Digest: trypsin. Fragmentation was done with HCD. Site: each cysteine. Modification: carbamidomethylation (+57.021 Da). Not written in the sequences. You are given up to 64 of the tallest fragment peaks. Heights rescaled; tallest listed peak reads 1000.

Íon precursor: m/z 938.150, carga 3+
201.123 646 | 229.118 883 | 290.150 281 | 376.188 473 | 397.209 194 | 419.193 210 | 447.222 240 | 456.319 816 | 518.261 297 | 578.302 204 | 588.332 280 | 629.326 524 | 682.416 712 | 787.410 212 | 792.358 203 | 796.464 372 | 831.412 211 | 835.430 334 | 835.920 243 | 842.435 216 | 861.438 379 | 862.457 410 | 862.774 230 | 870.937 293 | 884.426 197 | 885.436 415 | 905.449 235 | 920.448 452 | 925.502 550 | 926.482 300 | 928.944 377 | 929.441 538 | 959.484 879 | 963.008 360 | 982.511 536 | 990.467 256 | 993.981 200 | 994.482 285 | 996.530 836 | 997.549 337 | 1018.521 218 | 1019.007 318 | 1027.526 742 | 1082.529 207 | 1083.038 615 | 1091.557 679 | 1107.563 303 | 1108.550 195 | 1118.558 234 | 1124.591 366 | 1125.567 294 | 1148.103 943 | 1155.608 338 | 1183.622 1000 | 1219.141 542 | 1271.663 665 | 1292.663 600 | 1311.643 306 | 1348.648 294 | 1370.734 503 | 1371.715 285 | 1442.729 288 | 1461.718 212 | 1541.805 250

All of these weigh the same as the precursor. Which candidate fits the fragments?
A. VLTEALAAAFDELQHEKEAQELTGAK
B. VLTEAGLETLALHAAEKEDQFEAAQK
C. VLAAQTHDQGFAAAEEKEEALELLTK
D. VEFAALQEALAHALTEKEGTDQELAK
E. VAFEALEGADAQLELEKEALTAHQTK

D.

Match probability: 0.99
Annotated peaks: 1183.622: y22(2+), 1148.103: y21(2+), 229.118: b2, 959.484: b9, 1027.526: y19(2+), 1091.557: y20(2+), 201.123: a2, 1083.038: y20-NH3(2+), 1292.663: y24(2+), 1219.141: y23(2+), 376.188: b3, 861.438: y8, 963.008: y18(2+), 835.430: y15(2+), 1019.007: y19-NH3(2+), 518.261: b5, 1348.648: y12, 870.937: y16(2+), 290.150: int. FAA, 588.332: y5, 990.467: y9, 447.222: b4, 1118.558: y10, 1018.521: y19-H2O(2+), 1461.718: y13, 419.193: int. EFAA, 1082.529: y20-H2O(2+)